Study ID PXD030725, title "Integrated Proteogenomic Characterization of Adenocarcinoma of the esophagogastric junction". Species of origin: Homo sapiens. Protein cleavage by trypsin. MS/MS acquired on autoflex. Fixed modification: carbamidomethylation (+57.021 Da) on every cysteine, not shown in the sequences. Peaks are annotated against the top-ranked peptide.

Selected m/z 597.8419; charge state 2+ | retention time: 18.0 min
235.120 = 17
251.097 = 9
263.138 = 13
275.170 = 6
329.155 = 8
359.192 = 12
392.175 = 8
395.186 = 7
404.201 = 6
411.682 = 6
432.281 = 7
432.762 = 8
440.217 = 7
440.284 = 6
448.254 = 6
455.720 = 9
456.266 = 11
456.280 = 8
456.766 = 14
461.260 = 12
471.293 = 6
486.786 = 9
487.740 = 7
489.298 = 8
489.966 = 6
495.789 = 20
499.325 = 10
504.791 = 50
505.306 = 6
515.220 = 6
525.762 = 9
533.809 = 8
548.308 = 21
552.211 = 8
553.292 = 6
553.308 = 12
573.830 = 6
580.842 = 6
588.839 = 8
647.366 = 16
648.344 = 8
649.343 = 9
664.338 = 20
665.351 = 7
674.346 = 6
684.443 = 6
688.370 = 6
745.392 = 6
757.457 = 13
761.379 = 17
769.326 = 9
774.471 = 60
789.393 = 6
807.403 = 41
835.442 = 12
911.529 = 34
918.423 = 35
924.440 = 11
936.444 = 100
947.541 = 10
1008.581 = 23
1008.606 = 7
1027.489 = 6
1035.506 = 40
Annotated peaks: 432.281 y4 | 456.266 y9++ | 495.789 y10-H2O++ | 504.791 y10++ | 548.308 y11++ | 588.839 p-H2O++ | 664.338 b7 | 745.392 b8-H2O | 757.457 y8-NH3 | 774.471 y8 | 911.529 y9 | 947.541 b10 | 1008.581 y10
Assignment: VSPHSGVVALTK, 0.99
Elemental formula: C53H91N15O16; Precursor mass error: -6.3 ppm; Bond coverage: 7 of 11; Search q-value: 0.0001; Protein match: Isoform C of Fibulin-1 (FBLN1, P23142-4); Residues: 635-646; Stretches of unproven order: S5-V7, A9-L10, T11-K12